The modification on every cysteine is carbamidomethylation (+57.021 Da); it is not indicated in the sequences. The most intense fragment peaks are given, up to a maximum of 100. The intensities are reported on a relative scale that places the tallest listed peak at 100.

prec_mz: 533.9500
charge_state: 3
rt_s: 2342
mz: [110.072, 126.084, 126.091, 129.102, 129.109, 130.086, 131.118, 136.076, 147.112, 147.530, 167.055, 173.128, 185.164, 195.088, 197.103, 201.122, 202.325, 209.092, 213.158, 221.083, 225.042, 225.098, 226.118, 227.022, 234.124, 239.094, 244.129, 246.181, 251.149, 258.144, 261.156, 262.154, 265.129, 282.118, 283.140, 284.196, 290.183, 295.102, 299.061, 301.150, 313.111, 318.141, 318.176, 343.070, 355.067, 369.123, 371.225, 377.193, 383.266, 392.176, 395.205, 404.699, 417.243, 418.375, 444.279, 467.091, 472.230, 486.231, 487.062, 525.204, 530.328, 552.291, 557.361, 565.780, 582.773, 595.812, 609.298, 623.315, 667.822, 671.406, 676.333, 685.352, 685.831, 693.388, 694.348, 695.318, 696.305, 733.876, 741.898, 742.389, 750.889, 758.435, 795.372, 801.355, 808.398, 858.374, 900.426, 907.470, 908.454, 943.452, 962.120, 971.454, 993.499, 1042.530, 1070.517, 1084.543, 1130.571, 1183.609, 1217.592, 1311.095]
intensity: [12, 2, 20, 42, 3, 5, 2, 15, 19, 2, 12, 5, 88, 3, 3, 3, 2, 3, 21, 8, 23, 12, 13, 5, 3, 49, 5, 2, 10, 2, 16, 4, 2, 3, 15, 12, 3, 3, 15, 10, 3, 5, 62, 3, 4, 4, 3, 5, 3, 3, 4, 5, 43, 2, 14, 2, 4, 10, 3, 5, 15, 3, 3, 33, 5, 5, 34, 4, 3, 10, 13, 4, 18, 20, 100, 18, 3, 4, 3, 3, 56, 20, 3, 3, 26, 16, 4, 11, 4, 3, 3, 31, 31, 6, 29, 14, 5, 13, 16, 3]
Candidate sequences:
  VLK(+42.01)SHGQDYLVGNK (0.90)
  (+42.01)-VLKSHGQDYLVGNK (0.10)
The fragments leave the site open.
Mods: acetylation on K3
Share of listed intensity explained: 64%
Cleavages seen: 11 of 13
Ions assigned (first sequence): 110.072 is imm(H), 126.091 is imm(K(ac)-NH3), 129.102 is y1-H2O, 130.086 is y1-NH3, 136.076 is imm(Y), 147.112 is y1, 185.164 is a2, 195.088 is int(HG), 197.103 is int(SH-CO), 213.158 is b2, 225.098 is int(SH), 244.129 is y2-NH3, 258.144 is int(K(+42.01)S), 261.156 is y2, 282.118 is int(SHG), 284.196 is int(LK(+42.01)), 301.150 is y3-NH3, 318.176 is y3, 371.225 is int(LK(+42.01)S), 377.193 is int(K(+42.01)SH-H2O), 383.266 is b3, 395.205 is int(K(+42.01)SH), 417.243 is y4, 530.328 is y5, 565.780 is y10 2+, 609.298 is y11 2+, 685.352 is y12-H2O 2+, 685.831 is y12-NH3 2+, 693.388 is y6, 694.348 is y12 2+, 741.898 is y13-H2O 2+, 742.389 is y13-NH3 2+, 750.889 is y13 2+, 907.470 is b8, 993.499 is y9, 1042.530 is a9, 1070.517 is b9, 1130.571 is y10, 1183.609 is b10, 1217.592 is y11

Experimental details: This sample is of Homo sapiens origin. Proteins were digested with trypsin. Precursors were fragmented using HCD.